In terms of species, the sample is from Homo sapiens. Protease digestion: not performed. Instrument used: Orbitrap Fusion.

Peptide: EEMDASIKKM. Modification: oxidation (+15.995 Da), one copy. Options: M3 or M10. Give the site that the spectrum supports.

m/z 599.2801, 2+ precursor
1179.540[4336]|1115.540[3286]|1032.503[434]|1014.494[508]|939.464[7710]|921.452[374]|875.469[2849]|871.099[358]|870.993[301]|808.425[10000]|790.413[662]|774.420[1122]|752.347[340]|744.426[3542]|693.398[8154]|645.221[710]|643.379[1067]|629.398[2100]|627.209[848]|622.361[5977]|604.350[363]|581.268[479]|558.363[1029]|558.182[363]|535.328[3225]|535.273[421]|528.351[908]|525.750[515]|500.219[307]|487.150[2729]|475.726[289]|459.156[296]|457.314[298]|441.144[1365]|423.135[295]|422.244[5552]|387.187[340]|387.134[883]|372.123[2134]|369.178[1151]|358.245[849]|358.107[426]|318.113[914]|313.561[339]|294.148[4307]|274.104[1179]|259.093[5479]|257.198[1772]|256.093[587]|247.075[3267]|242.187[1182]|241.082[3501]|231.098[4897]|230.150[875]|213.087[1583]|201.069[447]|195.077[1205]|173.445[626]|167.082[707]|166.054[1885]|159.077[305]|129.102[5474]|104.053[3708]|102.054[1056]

It is M10, and not M3, that fits y5 at 622.361, y6 at 693.398 and y7 at 808.425. Site = M10; peptide = EEMDASIKKM(ox).

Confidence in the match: 99%
Labelled peaks: a1 (102.054); imm. M (104.053); internal AS (159.077); y1 (166.054); y2-CH4SO (230.150); a2 (231.098); b2-H2O (241.082); internal IK (242.187); internal MD (247.075); internal DAS-H2O (256.093); internal KK (257.198); b2 (259.093); internal DAS (274.104); y2 (294.148); internal MDA (318.113); y3-CH4SO (358.245); b3-H2O (372.123); internal DASI (387.187); y3 (422.244); internal SIKK (457.314); b4-H2O (487.150); y9-H2O++ (525.750); y4 (535.328); b5-H2O (558.182); y5-CH4SO (558.363); y5-H2O (604.350); y5 (622.361); y6-CH4SO (629.398); b6-H2O (645.221); y6 (693.398); y7-CH4SO (744.426); y7-H2O (790.413); y7 (808.425); y8-CH4SO (875.469); y8-H2O (921.452); y8 (939.464); b9-H2O (1014.494); b9 (1032.503)